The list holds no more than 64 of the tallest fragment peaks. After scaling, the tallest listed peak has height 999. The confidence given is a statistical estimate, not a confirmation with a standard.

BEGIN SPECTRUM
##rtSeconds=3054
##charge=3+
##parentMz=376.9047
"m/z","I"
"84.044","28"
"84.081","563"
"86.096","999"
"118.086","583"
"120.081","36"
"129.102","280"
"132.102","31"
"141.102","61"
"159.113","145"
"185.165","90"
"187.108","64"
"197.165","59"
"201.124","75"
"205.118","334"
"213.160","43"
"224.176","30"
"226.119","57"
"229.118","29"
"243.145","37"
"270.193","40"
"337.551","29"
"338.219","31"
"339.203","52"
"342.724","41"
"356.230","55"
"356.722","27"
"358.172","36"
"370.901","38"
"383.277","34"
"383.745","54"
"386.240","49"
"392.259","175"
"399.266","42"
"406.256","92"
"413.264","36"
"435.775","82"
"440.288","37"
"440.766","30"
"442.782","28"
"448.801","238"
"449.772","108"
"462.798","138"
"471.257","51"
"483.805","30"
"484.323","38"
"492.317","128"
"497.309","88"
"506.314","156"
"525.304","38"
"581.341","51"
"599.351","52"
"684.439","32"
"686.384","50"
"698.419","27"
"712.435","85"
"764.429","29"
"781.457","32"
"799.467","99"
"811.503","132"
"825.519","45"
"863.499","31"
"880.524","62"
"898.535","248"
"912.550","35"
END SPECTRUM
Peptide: KLNKDIVISV
Posterior probability: 0.98
Calculated monoisotopic mass: 1127.6914 Da | Intensity explained: 61% | Bond coverage: 7 of 9 | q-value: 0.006 | Observed mass: 1127.692 Da | Order taken from the database: K1-N3
Peak identities: 84.081 [imm K-NH3], 86.096 [imm L/I], 118.086 [y1+], 185.165 [int(IV-CO)], 187.108 [y2-H2O+], 201.124 [int(IS)], 205.118 [y2+], 213.160 [int(IV)], 224.176 [b2-H2O+], 229.118 [int(DI)], 243.145 [int(NK)], 338.219 [b3-H2O+], 339.203 [b3-NH3+], 356.230 [b3+], 356.722 [b6++], 358.172 [int(NKD)], 370.901 [precursor-H2O+++], 406.256 [b7++], 462.798 [b8++], 471.257 [int(LNKD)], 484.323 [b4+], 497.309 [b9-H2O++], 506.314 [b9++], 581.341 [b5-H2O+], 599.351 [b5+], 684.439 [a6+], 712.435 [b6+], 811.503 [b7+]

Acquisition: The sample was obtained from Homo sapiens. Conditions of this sample: run type: fraction series; strain: SK-N-MC expressing HLA-A*02:01; material: cells; health: Ewing sarcoma; treatment: interferon gamma; dose: 100 IU/mL; time: 24 h; extract: HLA class I peptides (bb7.2 immunoprecipitation); fraction: 10. Measurement was carried out with no protease digestion. Fragmentation was carried out by HCD, with Orbitrap Fusion as the instrument.